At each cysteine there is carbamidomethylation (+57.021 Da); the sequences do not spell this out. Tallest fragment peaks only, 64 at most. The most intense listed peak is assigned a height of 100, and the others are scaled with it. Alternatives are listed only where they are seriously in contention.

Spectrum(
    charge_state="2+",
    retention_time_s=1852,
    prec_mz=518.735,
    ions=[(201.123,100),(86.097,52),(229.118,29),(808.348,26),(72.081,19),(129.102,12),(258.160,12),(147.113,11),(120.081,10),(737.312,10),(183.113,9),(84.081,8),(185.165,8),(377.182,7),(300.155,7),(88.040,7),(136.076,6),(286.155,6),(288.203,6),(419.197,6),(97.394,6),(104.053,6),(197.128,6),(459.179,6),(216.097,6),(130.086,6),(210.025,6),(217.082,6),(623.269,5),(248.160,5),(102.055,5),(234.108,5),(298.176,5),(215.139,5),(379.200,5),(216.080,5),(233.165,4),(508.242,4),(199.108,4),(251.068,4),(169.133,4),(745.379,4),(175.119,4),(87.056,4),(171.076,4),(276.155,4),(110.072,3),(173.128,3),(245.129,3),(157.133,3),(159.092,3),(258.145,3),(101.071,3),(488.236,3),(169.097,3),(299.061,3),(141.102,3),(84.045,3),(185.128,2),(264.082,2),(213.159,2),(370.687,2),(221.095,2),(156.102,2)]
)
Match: DLANDEMTK, 0.99
Bond coverage: 7 of 8
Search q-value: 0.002
Taxon: Porites lobata
Measured neutral mass: 1035.455 Da
Residues whose order the peaks leave open: D1-L2
Annotated peaks: immonium E-H2O = 84.045 | immonium K-NH3 = 84.081 | immonium L/I = 86.097 | immonium N = 87.056 | a1 = 88.040 | immonium E = 102.055 | immonium M = 104.053 | y1-H2O = 129.102 | y1-NH3 = 130.086 | y1 = 147.113 | int(LA-CO) = 157.133 | int(LA) = 185.128 | a2 = 201.123 | b2 = 229.118 | y2 = 248.160 | b3 = 300.155 | y3 = 379.200 | y4 = 508.242 | y5 = 623.269 | y6 = 737.312 | y7 = 808.348

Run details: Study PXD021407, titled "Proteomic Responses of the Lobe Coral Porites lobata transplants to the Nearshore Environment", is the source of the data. Species: Porites lobata. Coral host S9 fraction in 6 M urea, centrifuged to remove zooxanthellae; reduced, alkylated, trypsin-digested; nanoLC C18 (5-35% acetonitrile, 90 min) on Q Exactive, top-20 DDA, triplicate injections, QC every 5th injection. The sample: material: coral fragment; extract: host S9 post-mitochondrial protein fraction, tryptic digest. The proteins had been digested by trypsin. Spectra were recorded on Q Exactive using HCD fragmentation.